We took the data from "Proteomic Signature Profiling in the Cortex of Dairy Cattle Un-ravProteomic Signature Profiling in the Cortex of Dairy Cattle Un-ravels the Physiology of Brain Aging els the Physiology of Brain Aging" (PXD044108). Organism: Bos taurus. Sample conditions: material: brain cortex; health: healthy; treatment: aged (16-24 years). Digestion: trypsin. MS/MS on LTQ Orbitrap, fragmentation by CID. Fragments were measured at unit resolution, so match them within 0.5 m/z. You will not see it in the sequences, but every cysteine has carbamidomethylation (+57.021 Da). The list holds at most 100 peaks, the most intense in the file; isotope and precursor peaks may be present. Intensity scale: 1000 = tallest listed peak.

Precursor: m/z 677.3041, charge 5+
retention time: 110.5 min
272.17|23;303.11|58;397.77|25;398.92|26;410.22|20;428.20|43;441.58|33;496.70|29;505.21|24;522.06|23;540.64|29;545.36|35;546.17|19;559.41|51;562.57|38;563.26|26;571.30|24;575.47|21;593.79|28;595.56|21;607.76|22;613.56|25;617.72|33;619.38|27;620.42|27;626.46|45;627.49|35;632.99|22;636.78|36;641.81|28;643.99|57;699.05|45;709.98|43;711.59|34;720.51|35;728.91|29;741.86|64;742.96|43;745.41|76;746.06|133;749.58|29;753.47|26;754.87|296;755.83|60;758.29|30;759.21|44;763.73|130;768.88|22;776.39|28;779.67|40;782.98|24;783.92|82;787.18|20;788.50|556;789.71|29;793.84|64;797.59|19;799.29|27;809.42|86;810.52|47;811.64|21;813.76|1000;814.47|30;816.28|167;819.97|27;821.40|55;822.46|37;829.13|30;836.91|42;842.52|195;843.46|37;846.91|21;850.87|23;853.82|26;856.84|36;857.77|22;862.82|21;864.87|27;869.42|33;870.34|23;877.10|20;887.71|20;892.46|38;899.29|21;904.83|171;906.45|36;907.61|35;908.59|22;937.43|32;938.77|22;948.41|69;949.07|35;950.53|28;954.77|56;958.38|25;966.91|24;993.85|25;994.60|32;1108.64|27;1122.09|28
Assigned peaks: 842.52 y22^3 | 904.83 y23^3
Potential peptides:
#1 MTVAHMWFDNQIHEADTTEDQSGATFDKR selected as M+1 (tentative, 50%)
#2 MTVAHMWFDN[+0.9840]QIHEADTTEDQSGATFDKR (doubtful, 15%)
#3 MTVAHMWFDNQIHEADTTEDQ[+0.9840]SGATFDKR (doubtful, 15%)
Precursor neutral mass: 3381.484 Da (M+1 peak)